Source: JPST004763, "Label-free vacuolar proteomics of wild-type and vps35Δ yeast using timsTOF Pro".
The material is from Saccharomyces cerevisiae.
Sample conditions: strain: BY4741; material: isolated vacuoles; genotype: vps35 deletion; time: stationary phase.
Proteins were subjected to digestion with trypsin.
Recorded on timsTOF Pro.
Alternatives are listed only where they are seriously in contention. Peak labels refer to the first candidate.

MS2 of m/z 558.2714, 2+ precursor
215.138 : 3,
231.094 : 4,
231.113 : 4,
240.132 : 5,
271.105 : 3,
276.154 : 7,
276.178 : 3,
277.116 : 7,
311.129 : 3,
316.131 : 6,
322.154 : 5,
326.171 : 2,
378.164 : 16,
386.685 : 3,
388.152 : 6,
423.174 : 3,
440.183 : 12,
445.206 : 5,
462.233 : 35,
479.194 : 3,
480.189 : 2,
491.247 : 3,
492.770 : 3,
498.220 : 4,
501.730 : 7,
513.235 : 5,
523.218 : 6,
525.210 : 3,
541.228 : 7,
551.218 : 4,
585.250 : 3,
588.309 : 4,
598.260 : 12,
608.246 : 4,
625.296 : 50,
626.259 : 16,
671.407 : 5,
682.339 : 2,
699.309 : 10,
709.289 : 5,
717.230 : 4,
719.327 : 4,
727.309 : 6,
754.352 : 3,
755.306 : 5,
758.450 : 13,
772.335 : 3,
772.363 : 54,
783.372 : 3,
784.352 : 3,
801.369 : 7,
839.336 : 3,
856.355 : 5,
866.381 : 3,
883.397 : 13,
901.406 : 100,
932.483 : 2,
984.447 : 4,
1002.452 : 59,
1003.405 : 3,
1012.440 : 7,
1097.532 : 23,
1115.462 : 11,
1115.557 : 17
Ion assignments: y2 = 276.154, y3 = 462.233, y4 = 625.296, y5 = 772.363, y5^2 = 386.685, y6 = 901.406, y7 = 1002.452, y7^2 = 501.730, b2 = 215.138, b4 = 491.247, y3-NH3 = 445.206, y5-H2O = 754.352, y6-H2O = 883.397, y7-H2O = 984.447, b3-H2O = 326.171, internal EF = 277.116, internal TEF = 378.164, internal EFY = 440.183, internal TEFY = 541.228, internal EFYW = 626.259
Top hit: LTEFYWEK (0.99)
Modifications: none | Chemical formula: C55H74N10O15 | Explained intensity: 63% | Bond coverage: 6 of 7 | Taxon: Saccharomyces cerevisiae